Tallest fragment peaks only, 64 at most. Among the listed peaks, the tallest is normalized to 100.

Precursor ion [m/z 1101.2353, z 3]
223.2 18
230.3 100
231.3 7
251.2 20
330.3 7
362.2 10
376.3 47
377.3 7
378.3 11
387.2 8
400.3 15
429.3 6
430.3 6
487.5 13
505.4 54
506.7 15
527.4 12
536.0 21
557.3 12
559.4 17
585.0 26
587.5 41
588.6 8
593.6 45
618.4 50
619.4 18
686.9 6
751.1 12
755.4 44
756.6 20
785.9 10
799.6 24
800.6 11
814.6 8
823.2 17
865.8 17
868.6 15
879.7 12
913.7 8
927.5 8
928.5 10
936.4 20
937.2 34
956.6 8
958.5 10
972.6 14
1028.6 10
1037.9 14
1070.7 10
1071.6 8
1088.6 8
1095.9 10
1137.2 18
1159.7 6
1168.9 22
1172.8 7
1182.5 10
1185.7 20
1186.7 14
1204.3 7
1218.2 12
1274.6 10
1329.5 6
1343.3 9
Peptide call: [TMT6plex]-K[TMT6plex]PDRDDWESGLNAMEC[Carbamidomethyl]ALHLEK[TMT6plex]
Confidence in the match: firm
Mods: a TMT 6/10/11-plex tag on the N-terminus, a TMT 6/10/11-plex tag on K1, carbamidomethylation on C16 and a TMT 6/10/11-plex tag on K22 | Chemical formula: C134[13C]12H232N35[15N]3O44S2 | Calculated mass: 3300.6840 Da | Error: +0.0 ppm | Matched intensity: 54% | Bonds covered: 15 of 21 | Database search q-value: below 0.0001 | Species: Mus musculus | Neutral mass: 3300.684 Da
Ions assigned: 376.3 y(1) +K[TMT6plex]; 505.4 y(2) +E; 618.4 y(3) +L; 755.4 y(4) +H; 378.3 y(4)^2; 868.6 y(5) +L; 587.5 b(1) +[TMT6plex]-K[TMT6plex]; 799.6 b(3) +PD; 400.3 b(3)^2; 1070.7 b(5) +RD; 536.0 b(5)^2; 1185.7 b(6) +D; 593.6 b(6)^2; 751.1 b(8)^2 +WE; 823.2 b(10)^2 +SG; 879.7 b(11)^2 +L; 936.4 b(12)^2 +N; 1037.9 b(14)^2 +AM; 1182.5 b(16)^2 +EC[Carbamidomethyl]; 1028.6 b(14)-H2O^2; 559.4 a(1); 377.3 y(1) 13C; 588.6 b(1) 13C; 619.4 y(3) 13C; 756.6 y(4) 13C; 800.6 b(3) 13C; 1071.6 b(5) 13C; 1186.7 b(6) 13C

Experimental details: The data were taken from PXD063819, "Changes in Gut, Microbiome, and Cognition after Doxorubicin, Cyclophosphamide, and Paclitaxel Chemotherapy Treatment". The material is from Mus musculus. Mice were treated with chemotherapy (doxorubicin, cyclophosphamide and paclitaxel) to relate intestinal inflammation, gut microbiome changes and cognitive changes. Proteins were quantified in one TMT multiplex combining treated and control samples, split into basic-pH super-fractions. The proteins had been digested by trypsin. Instrument of acquisition: Orbitrap Eclipse. MS2 resolution: low (0.5 m/z tolerance).